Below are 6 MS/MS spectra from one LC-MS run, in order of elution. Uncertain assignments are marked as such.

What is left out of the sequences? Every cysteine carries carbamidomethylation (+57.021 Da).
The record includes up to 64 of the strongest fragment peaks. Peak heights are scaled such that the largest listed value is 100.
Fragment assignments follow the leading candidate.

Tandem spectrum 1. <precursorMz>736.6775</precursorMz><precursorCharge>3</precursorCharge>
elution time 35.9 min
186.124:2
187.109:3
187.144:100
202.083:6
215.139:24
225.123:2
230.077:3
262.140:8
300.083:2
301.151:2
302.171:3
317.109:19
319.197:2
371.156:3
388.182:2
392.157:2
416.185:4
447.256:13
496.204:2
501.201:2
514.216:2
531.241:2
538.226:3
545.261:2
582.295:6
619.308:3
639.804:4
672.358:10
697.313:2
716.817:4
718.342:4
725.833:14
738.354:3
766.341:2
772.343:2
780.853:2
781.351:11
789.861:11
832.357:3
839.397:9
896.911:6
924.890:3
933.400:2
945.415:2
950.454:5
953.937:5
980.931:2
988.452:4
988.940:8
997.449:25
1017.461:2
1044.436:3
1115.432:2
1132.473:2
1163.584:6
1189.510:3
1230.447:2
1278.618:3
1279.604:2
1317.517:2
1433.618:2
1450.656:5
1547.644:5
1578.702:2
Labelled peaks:
y(2) 262.140
y(4) 447.256
y(6) 619.308
y(9) 950.454
y(11) 1163.584
y(11)++ 582.295
y(12) 1278.618
y(12)++ 639.804
y(14) 1450.656
y(14)++ 725.833
y(15) 1578.702
y(15)++ 789.861
y(16)++ 839.397
y(17)++ 896.911
y(18)++ 953.937
y(19)++ 997.449
b(2) 215.139
b(3) 302.171
b(5) 531.241
y(3)-NH3++ 187.109
y(5)-NH3 545.261
y(6)-H2O++ 301.151
y(14)-NH3 1433.618
y(15)-H2O++ 780.853
y(15)-NH3++ 781.351
y(18)-NH3++ 945.415
y(19)-H2O++ 988.452
y(19)-NH3++ 988.940
b(5)-NH3 514.216
a(2) 187.144
GK internal 186.124
SN internal 202.083
ND internal 230.077
SND internal 317.109
Likeliest peptide: TLSNDVQGDDGRPAYGDGKDK
ID confidence: 99%
Molecular formula: C90H142N28O37 | Stretches of unproven order: T1-L2, G8-D9, G11-R12, P13-Y15, G16-D17, G18-K19, D20-K21

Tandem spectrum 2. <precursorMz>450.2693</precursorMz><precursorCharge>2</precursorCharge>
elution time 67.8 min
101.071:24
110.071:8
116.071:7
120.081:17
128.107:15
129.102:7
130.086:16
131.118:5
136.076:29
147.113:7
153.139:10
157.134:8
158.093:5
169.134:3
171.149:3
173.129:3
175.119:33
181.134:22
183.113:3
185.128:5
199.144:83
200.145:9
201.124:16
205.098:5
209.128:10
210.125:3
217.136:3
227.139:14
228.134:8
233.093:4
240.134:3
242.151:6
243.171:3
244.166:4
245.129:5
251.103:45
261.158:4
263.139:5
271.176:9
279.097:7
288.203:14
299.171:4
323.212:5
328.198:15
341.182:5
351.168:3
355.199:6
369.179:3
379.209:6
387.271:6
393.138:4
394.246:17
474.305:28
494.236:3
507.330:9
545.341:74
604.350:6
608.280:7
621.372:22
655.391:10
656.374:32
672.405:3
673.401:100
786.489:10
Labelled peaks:
y(1) 175.119
y(2) 288.203
y(3) 387.271
y(4) 474.305
y(5) 545.341
y(6) 673.401
y(7) 786.489
b(2) 227.139
b(3) 355.199
y(1)-NH3 158.093
y(2)-NH3 271.176
y(6)-H2O 655.391
y(6)-NH3 656.374
y(6)-H2O++ 328.198
b(2)-H2O 209.128
a(2) 199.144
LQ internal 242.151
Imm-Q 101.071
a(2) M+1 200.145
Likeliest peptide: (+42.01)-ALQASVLR
ID confidence: 85%
Molecular formula: C39H70N12O12 | Stretches of unproven order: none

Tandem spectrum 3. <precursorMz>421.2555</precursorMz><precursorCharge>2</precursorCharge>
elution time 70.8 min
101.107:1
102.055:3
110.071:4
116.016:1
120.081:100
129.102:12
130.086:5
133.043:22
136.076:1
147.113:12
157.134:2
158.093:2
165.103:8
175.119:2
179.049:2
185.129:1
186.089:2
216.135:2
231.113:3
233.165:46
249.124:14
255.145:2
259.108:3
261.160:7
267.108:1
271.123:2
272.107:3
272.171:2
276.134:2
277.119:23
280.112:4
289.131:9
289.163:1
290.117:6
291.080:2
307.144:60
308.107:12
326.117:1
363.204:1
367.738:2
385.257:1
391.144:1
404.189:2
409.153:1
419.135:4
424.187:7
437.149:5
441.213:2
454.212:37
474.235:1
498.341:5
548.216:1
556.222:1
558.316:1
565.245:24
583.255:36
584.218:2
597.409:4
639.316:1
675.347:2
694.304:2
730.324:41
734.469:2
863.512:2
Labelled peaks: none
Likeliest peptide: not identified

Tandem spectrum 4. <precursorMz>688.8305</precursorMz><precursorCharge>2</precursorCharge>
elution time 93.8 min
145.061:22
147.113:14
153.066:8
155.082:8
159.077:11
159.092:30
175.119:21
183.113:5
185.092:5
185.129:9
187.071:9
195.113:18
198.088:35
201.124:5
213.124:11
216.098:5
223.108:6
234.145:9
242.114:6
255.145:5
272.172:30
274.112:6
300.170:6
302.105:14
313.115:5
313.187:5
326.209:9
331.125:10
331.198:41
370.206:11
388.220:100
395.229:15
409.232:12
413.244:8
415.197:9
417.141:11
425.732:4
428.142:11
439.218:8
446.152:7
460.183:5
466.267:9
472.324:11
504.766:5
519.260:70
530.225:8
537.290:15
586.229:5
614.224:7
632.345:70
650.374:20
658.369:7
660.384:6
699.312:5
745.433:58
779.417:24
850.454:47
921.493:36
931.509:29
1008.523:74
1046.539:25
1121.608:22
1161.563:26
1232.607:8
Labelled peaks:
y(1) 147.113
y(2) 234.145
y(3) 331.198
y(4) 388.220
y(5) 519.260
y(6) 632.345
y(7) 745.433
y(8) 931.509
y(9) 1046.539
y(10) 1161.563
y(11) 1232.607
b(2) 145.061
b(3) 216.098
b(4) 331.125
b(5) 446.152
y(3)-H2O 313.187
y(4)-H2O 370.206
b(3)-H2O 198.088
b(4)-H2O 313.115
b(5)-H2O 428.142
b(6)-H2O 614.224
GP internal 155.082
SA internal 159.077
PS internal 185.092
AD internal 187.071
GPS internal 242.114
WL internal 300.170
DWL internal 415.197
DDW internal 417.141
DDWL internal 530.225
Imm-W 159.092
Likeliest peptide: GSADDWLLMGPSK
ID confidence: 99%
Molecular formula: C60H93N15O20S | Stretches of unproven order: G1-S2

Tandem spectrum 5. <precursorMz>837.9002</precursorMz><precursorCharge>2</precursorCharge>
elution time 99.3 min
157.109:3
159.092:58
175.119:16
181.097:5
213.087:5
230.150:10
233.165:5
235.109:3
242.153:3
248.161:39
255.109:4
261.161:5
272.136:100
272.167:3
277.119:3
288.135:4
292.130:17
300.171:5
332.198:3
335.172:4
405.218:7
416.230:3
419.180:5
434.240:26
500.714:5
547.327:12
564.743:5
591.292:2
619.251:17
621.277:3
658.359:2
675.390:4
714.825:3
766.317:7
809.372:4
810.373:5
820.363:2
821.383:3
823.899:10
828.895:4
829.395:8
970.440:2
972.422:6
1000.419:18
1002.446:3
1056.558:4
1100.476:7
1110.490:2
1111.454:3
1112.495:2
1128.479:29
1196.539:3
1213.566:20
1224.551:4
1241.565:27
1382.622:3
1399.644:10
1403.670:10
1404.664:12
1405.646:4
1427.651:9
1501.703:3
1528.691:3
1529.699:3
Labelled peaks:
y(2) 248.161
y(3) 434.240
y(4) 547.327
y(5) 675.390
y(8) 1056.558
y(11) 1403.670
b(2) 272.136
b(5) 619.251
b(6) 766.317
b(7)++ 419.180
b(8) 1000.419
b(8)++ 500.714
b(9) 1128.479
b(9)++ 564.743
b(10) 1241.565
b(11) 1427.651
b(12) 1528.691
y(2)-H2O 230.150
y(3)-H2O 416.230
y(5)-NH3 658.359
b(2)-NH3 255.109
b(9)-NH3 1111.454
a(8) 972.422
a(10) 1213.566
a(11) 1399.644
prec-H2O++ 828.895
prec-NH3++ 829.395
AY internal 235.109
WT internal 288.135
YQ internal 292.130
LW internal 300.171
YQLW internal 591.292
Imm-W 159.092
y(11) M+1 1404.664
b(12) M+1 1529.699
Likeliest peptide: RN(+0.98)TMDFAYQLWTK
ID confidence: 99%
Molecular formula: C76H111N19O22S | Stretches of unproven order: R1-N2, T3-D5

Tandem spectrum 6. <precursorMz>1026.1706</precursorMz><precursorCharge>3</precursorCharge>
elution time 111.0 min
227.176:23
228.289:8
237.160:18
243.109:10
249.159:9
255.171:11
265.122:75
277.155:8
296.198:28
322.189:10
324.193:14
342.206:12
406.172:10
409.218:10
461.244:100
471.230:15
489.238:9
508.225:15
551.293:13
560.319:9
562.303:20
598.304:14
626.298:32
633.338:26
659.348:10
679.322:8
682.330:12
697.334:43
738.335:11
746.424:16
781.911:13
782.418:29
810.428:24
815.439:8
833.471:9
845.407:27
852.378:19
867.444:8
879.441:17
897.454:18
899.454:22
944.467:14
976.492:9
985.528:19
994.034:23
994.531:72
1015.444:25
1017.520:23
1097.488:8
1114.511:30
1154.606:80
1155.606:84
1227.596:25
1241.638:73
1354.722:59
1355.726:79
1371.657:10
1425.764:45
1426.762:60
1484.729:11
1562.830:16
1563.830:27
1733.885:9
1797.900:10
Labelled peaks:
y(2) 265.122
y(4) 461.244
b(6) 738.335
b(7) 852.378
b(8) 1015.444
b(8)++ 508.225
b(9) 1114.511
b(10) 1227.596
b(12) 1371.657
b(13) 1484.729
b(9)-NH3 1097.488
VPV internal 296.198
YNQ internal 406.172
Likeliest peptide: HVCNNLNYVISGINVYNQDADIVPVVM(+15.99)
ID confidence: 90%
Molecular formula: C134H210N36O43S2 | Stretches of unproven order: H1-L6, S11-G12, N14-V23, P24-V25, V26-M27

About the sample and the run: Sample origin: Bombyx mori. Sample conditions: material: whole animal; time: egg, freshly laid (white); stage: egg. Proteolysis was carried out with trypsin. Precursors were fragmented using HCD; instrument: Orbitrap Exploris 480.